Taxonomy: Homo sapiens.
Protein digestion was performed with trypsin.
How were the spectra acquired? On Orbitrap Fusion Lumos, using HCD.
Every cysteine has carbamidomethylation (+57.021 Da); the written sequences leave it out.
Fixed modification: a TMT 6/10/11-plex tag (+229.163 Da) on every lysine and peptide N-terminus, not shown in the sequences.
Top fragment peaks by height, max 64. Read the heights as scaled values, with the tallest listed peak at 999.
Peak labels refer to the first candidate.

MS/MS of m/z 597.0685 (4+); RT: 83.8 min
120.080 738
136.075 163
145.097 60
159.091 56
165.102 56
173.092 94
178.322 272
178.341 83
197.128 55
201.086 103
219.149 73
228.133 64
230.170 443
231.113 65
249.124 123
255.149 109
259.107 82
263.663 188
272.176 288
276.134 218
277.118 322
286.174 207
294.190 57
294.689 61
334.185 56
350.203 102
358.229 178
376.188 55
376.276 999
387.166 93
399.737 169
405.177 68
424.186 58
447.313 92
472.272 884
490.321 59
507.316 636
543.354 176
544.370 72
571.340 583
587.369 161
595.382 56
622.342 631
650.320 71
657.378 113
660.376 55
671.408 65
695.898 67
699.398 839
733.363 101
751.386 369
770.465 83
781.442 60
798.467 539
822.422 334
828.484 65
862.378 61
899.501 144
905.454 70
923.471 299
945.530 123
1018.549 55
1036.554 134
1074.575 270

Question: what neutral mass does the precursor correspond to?
2384.245 Da. Working: subtract the proton mass 1.00728 from the m/z, then multiply by 4.

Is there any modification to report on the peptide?
Negative.

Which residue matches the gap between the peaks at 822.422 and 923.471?
The separation is 101.049, consistent with threonine (T) at residue mass 101.048.

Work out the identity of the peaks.
120.080: Imm-F, 145.097: int(TA-CO), 173.092: int(TA), 201.086: int(AE), 228.133: int(VQ), 230.170: intact tag, 249.124: int(FE-CO), 259.107: int(FE-H2O), 276.134: int(FQ), 277.118: int(FE), 286.174: int(LTA), 358.229: b1, 376.188: int(VFE), 376.276: y1, 387.166: int(EFQ-H2O), 405.177: int(EFQ), 424.186: int(FEF), 472.272: b2, 507.316: y2, 571.340: b3, 622.342: y3, 671.408: a4, 699.398: b4, 751.386: y4, 781.442: b5-NH3, 798.467: b5, 822.422: y5, 905.454: y6-H2O, 923.471: y6, 945.530: b6, 1018.549: y7-H2O, 1036.554: y7, 1074.575: b7

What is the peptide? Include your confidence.
QNVQVFEFQLTAEDMK (99%)